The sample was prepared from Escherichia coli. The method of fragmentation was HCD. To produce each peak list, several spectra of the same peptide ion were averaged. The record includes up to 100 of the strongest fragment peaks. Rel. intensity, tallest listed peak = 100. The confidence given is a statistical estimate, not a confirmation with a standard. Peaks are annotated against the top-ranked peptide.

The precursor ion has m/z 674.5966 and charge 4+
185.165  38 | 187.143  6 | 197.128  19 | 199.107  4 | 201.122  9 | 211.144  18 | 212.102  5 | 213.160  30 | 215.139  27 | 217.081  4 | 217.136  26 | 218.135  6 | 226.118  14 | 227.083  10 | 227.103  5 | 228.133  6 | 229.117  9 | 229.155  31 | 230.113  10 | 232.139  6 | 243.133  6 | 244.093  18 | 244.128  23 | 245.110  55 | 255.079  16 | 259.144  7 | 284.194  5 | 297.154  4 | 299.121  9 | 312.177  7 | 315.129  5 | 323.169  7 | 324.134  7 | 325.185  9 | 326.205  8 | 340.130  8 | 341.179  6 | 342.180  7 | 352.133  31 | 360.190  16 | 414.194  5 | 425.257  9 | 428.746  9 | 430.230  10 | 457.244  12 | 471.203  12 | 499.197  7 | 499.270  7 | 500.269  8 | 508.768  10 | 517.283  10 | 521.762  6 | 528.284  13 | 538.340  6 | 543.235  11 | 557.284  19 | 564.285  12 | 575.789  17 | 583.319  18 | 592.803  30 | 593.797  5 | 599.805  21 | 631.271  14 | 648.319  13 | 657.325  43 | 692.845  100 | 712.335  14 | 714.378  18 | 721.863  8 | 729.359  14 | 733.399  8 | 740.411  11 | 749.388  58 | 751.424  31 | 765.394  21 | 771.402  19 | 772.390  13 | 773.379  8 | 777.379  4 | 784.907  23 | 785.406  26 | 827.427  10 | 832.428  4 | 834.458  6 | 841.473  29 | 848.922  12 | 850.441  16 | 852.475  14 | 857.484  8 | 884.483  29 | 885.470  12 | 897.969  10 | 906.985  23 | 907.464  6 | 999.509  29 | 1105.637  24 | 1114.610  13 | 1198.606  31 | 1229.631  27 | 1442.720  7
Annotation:
259.14  y4++
284.19  int LGL
315.13  int DQA
414.19  int GLDQ
457.24  y8++
499.27  y4-H2O
517.28  y4
521.76  y9++
557.28  y10++
564.29  b10++
592.80  y11++
599.81  b11++
648.32  y12-H2O++
657.33  y12++
692.85  y13++
712.34  y6-NH3
714.38  b6
729.36  y6
749.39  y14++
771.40  b7
784.91  y15++
785.41  y15++ isotope
827.43  b16++
848.92  y16++
884.48  b8
999.51  b9
1198.61  b11
Putative peptide: DSLRELGLDQAIAEAAEAIPDARDR (99%)
Modifications: none | Molecular formula: C112H187N35O42 | Theoretical neutral mass: 2694.3573 Da | Intensity explained: 37% | Backbone bonds with an ion: 14 of 24 | Source protein: Protein phosphatase CheZ (cheZ, P0A9H9)